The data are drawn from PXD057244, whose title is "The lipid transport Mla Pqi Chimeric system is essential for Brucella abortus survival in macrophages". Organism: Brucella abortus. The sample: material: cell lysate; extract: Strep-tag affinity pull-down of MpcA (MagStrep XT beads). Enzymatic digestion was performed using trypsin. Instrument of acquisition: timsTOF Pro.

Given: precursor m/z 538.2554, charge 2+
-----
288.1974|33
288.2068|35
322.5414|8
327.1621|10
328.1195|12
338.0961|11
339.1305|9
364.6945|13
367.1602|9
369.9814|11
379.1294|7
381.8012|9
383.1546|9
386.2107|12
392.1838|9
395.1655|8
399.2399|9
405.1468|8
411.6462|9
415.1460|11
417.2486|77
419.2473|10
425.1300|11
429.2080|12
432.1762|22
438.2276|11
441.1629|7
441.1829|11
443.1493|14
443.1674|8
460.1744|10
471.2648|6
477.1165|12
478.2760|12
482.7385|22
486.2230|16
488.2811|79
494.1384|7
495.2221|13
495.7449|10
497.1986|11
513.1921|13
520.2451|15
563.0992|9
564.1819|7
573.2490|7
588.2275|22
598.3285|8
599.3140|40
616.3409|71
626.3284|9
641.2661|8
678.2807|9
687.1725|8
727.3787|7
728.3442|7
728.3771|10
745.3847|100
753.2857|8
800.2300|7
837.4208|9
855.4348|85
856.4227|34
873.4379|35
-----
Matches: {"SDQEQAEIR": "99%"}
Mass error: +1.9 ppm | Matched intensity: 59% | Backbone bonds with an ion: 6 of 8 | From protein: DUF465 domain-containing protein (BruAb1_1728, Q57BD8) | Residues: 2-10 | Observed mass: 1074.496 Da | Stretches of unproven order: S1-D2, I8-R9
Assignments: 745.3847 = y6, 855.4348 = y7-H2O, 488.2811 = y4, 417.2486 = y3, 616.3409 = y5, 599.3140 = y5-NH3, 288.2068 = y2, 873.4379 = y7, 856.4227 = y7-NH3, 588.2275 = b5, 432.1762 = a4, 486.2230 = y8-NH3 2+, 443.1493 = b4-NH3, 460.1744 = b4, 399.2399 = y3-H2O, 598.3285 = y5-H2O, 727.3787 = y6-H2O, 728.3442 = y6-NH3, 471.2648 = y4-NH3